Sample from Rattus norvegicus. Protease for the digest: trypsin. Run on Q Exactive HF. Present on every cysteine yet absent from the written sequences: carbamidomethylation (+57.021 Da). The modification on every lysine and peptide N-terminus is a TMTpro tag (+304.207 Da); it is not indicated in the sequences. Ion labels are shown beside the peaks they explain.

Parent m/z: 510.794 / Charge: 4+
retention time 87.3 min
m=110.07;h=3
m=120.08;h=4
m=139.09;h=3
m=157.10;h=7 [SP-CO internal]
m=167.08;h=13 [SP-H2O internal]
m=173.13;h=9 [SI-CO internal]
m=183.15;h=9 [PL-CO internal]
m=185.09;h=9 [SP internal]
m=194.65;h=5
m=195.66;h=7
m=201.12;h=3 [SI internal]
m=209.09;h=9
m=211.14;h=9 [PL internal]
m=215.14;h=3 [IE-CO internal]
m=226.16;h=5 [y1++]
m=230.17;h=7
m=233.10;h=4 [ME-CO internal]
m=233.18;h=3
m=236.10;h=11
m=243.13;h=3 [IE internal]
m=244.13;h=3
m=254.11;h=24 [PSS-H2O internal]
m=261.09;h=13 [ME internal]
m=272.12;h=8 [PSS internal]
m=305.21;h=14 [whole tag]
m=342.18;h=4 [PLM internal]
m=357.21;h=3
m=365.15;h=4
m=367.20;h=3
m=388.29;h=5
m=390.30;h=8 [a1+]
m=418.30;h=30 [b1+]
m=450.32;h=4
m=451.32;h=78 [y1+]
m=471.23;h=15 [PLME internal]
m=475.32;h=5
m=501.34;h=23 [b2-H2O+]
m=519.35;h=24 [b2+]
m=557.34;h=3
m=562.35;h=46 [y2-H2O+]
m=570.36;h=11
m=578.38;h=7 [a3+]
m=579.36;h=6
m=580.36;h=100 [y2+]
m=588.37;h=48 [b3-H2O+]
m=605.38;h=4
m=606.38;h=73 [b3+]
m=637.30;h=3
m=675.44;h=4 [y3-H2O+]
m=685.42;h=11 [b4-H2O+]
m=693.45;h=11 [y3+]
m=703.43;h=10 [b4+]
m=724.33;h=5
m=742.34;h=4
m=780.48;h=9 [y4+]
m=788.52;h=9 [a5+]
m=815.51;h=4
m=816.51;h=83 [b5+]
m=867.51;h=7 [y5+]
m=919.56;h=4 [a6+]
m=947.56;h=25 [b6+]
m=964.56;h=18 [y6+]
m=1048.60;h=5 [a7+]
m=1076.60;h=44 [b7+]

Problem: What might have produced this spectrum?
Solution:
1. ITSPLMEPSSIEK: 99%

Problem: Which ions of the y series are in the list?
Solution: y1, y2, y3, y4, y5 and y6.

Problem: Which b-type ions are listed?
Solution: b1, b2, b3, b4, b5, b6 and b7.

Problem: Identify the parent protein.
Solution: Proteasome subunit alpha type-5 (Psma5, P34064), residues 54 to 66.

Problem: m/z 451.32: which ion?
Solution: The ion at m/z 451.32 is y1+, corresponding to the last residue (K), charge 1+.